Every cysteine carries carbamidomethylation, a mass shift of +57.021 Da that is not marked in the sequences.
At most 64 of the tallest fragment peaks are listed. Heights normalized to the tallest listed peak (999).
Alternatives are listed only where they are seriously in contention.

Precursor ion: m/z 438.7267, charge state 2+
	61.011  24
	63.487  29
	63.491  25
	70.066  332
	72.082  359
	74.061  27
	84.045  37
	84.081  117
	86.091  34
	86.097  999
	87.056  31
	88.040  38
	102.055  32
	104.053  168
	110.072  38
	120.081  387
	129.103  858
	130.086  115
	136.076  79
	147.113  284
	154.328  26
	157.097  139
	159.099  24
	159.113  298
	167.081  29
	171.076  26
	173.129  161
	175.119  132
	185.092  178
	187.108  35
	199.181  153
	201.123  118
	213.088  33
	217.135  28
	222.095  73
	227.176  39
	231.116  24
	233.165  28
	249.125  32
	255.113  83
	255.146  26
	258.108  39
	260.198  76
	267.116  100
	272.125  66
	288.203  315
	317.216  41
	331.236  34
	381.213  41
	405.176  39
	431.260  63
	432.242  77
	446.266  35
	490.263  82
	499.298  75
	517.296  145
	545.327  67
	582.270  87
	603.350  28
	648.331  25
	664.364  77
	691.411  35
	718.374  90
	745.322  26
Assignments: imm(P) = 70.066, imm(K-NH3) = 84.081, imm(L/I) = 86.097, a1 = 88.040, imm(F) = 120.081, y1-H2O = 129.103, y1-NH3 = 130.086, y1 = 147.113, a2 = 185.092, b2 = 213.088, int(ADA) = 258.108, y2 = 260.198, y3 = 331.236, y7^2+ = 381.213, int(FADA) = 405.176, y4 = 446.266, y5 = 517.296, y6 = 664.364
Best candidate: DPFADAIK (high, 99%)
Modifications: none; Monoisotopic mass: 875.4389 Da; Mass error: -0.0 ppm; Explained intensity: 52%; Bonds covered: 7 of 7; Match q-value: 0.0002; Protein: Eukaryotic translation initiation factor eIF1 (eIF1, Q9VZS3); Protein positions: 10-17; Organism: Drosophila melanogaster; Neutral mass: 875.439 Da; Order not shown by the fragments: none

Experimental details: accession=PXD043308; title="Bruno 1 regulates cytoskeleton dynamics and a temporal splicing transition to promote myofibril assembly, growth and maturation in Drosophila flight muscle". In terms of species, the sample is from Drosophila melanogaster. The sample: material: flight muscle. enzyme=trypsin. Setup: Q Exactive HF, HCD.